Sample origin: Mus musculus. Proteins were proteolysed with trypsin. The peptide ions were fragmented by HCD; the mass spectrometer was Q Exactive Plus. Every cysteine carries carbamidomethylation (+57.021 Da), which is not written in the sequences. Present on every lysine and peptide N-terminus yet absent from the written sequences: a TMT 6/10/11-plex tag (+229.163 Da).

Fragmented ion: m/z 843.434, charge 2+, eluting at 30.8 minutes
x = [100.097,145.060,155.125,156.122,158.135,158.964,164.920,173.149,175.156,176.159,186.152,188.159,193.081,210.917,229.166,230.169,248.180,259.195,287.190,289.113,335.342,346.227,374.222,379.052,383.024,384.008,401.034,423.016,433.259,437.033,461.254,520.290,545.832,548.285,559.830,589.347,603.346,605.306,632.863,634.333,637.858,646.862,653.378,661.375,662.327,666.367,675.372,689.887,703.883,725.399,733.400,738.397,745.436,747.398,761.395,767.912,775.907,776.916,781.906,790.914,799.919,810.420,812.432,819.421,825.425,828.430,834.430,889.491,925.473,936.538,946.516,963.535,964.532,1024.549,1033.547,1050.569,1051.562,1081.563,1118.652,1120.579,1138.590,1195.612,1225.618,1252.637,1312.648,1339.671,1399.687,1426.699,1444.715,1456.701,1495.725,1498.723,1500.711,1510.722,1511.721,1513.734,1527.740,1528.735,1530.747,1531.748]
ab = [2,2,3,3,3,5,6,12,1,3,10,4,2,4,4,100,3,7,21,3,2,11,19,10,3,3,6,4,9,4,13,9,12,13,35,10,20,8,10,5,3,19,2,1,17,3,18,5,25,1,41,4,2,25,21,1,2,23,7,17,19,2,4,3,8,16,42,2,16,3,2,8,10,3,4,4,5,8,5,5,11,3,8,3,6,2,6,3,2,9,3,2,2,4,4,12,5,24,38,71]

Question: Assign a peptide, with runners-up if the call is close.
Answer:
  GSSSGGVKSSGGSSS (prob. 99%)

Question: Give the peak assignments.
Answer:
| m/z | ion |
|---|---|
| 145.060 | int. SG |
| 193.081 | y2 |
| 230.169 | whole tag |
| 259.195 | a1 |
| 287.190 | b1 |
| 289.113 | int. SSGG |
| 346.227 | a2 |
| 374.222 | b2 |
| 433.259 | a3 |
| 461.254 | b3 |
| 520.290 | a4 |
| 548.285 | b4 |
| 559.830 | b8^2 |
| 589.347 | int. KSSG |
| 603.346 | b9^2 |
| 605.306 | b5 |
| 634.333 | a6 |
| 637.858 | b10-18^2 |
| 646.862 | b10^2 |
| 662.327 | b6 |
| 666.367 | b11-18^2 |
| 675.372 | b11^2 |
| 703.883 | b12^2 |
| 733.400 | a7 |
| 738.397 | b13-18^2 |
| 747.398 | b13^2 |
| 761.395 | b7 |
| 781.906 | b14-18^2 |
| 790.914 | b14^2 |
| 834.430 | precursor-18^2 |
| 925.473 | y8 |
| 1024.549 | y9 |
| 1081.563 | y10 |
| 1118.652 | b8 |
| 1120.579 | y11-18 |
| 1138.590 | y11 |
| 1225.618 | y12 |
| 1312.648 | y13 |
| 1399.687 | y14 |